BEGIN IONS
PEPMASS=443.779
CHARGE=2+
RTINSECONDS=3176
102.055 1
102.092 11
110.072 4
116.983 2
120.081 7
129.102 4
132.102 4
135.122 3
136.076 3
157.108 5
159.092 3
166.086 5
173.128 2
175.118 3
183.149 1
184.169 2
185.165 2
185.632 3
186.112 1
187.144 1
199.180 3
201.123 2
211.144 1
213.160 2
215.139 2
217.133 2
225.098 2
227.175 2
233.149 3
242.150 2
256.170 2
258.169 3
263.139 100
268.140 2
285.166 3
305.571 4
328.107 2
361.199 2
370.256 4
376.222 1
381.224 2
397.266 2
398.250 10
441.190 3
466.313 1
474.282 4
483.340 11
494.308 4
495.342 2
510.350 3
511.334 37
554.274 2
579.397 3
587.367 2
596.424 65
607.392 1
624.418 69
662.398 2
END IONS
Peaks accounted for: 120.081 [F immonium]; 166.086 [y1]; 183.149 [LP-CO internal]; 199.180 [IL-CO internal]; 211.144 [LP internal]; 227.175 [IL internal]; 242.150 [QI internal]; 256.170 [b4(2+)]; 263.139 [y2]; 268.140 [b2-NH3]; 285.166 [b2]; 370.256 [a3]; 376.222 [y3]; 381.224 [b3-NH3]; 398.250 [b3]; 483.340 [a4]; 494.308 [b4-NH3]; 511.334 [b4]; 596.424 [a5]; 607.392 [b5-NH3]; 624.418 [b5]
Likeliest peptide: RQILLPF (confidence 95%)
Mods: none; Cleavages seen: 5 of 6; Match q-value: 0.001; Measured neutral mass: 885.543 Da; Termini: one end was not made by the enzyme; Residues whose order the peaks leave open: R1-Q2

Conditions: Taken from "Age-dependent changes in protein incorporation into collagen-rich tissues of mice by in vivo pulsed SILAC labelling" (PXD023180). organism=Mus musculus. Male mice were fed a heavy-lysine SILAC diet for 3-week pulses at different ages (weaning to 7 weeks, with or without a 3-week light chase; 12–15 weeks; 42–45 weeks). The study measured new protein incorporation into cartilage, bone, skin and plasma to follow proteome turnover during skeletal growth and ageing. The sample: treatment: pulsed SILAC heavy lysine diet. The digesting enzyme was trypsin. Peptide fragmentation: HCD.